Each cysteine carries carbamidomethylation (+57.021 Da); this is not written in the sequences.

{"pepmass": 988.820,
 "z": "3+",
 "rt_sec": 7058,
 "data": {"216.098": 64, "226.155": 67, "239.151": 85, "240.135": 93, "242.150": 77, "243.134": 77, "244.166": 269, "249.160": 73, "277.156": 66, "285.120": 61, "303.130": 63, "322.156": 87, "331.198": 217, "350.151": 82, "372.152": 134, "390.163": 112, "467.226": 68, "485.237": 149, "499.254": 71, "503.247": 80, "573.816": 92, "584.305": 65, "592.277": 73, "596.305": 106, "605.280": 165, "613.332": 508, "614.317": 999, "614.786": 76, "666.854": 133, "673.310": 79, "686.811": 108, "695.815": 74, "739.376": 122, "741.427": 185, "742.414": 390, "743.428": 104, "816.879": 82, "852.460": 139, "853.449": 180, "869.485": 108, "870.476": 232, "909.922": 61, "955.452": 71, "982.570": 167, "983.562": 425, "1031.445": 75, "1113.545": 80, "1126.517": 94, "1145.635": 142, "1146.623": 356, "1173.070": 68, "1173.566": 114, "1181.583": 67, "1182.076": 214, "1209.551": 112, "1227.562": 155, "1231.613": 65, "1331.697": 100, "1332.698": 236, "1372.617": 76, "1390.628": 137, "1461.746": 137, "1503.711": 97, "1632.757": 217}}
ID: SSQSIVHTN[+0.9840]GNTYLEWYLQKPGQ[+0.9840]SPK [0.80]; else SSQSIVHTN[+0.9840]GNTYLEWYLQ[+0.9840]KPGQSPK [0.15]
Assignments under the best match: 216.10 int. SQ, 226.16 y2-18, 242.15 int. LQ, 243.13 int. LE, 244.17 y2, 249.16 int. YL-28, 277.16 int. YL, 285.12 b3-18, 303.13 b3, 322.16 int. WY-28, 331.20 y3, 350.15 int. WY, 372.15 b4-18, 390.16 b4, 485.24 b5-18, 499.25 y5-18, 503.25 b5, 573.82 y10(2+), 584.31 b6-18, 592.28 int. YLEW, 596.31 y6-18, 605.28 b12-18(2+), 614.32 y6, 666.85 y11(2+), 686.81 b13-18(2+), 695.82 b13(2+), 739.38 b7, 742.41 y7, 816.88 b15(2+), 852.46 y8-18, 853.45 y8-17, 870.48 y8, 909.92 b16(2+), 955.45 b9, 983.56 y9, 1113.55 y19(2+), 1126.52 b11, 1146.62 y10, 1173.07 y20-18(2+), 1173.57 y20-17(2+), 1182.08 y20(2+), 1209.55 b12-18, 1227.56 b12, 1231.61 y21(2+), 1332.70 y11, 1372.62 b13-18, 1390.63 b13, 1461.75 y12, 1503.71 b14, 1632.76 b15

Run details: Peptides were produced with trypsin as the protease. Fragmentation was carried out by HCD, with Q Exactive HF as the instrument.